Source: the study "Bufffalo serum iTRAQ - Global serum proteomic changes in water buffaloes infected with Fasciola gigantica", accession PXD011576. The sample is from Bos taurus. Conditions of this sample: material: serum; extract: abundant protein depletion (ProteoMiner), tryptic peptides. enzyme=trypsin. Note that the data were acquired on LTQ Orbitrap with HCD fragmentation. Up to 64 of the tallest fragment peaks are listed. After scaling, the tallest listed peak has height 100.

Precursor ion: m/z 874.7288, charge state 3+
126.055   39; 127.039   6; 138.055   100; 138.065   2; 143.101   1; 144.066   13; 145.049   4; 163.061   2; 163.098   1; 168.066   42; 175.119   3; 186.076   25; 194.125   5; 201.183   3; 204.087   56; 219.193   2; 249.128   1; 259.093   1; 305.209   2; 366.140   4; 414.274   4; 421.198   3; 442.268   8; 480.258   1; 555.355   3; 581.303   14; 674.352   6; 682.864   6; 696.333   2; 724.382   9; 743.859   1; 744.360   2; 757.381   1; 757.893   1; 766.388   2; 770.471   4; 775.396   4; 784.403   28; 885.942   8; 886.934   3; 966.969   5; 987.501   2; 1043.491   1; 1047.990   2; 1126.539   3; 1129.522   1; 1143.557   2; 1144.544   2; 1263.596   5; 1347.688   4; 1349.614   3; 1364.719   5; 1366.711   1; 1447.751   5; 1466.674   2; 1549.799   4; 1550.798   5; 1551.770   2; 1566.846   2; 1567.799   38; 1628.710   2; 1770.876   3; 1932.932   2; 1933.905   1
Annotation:
- y1, 175.12
- y4, 480.26
- y5, 581.30
- y6, 696.33
- b1, 442.27
- b2, 555.36
- a1, 414.27
- oxonium HexNAc fragment, 138.06
- oxonium HexNAc fragment, 144.07
- oxonium HexNAc-2H2O, 168.07
- oxonium HexNAc-H2O, 186.08
- oxonium HexNAc, 204.09
- oxonium HexHexNAc, 366.14
- Y0++, 682.86
- Y1++, 784.40
- Y2++, 885.94
- Y3++, 966.97
- Y4++, 1047.99
- Y0, 1364.72
- Y1, 1567.80
- Y2, 1770.88
- Y3, 1932.93
Best match: (+304.21)-HLN(+1257.45)DTFSAR, strong
Modifications: an iTRAQ 8-plex tag on the N-terminus and an N-glycan of composition HexNAc3Hex4 on N3
Elemental formula: C100[13C]7H172N21[15N]O53
Mass error: +0.0 ppm
Explained intensity: 71%
Backbone bonds with an ion: 6 of 8
Observed mass: 2621.165 Da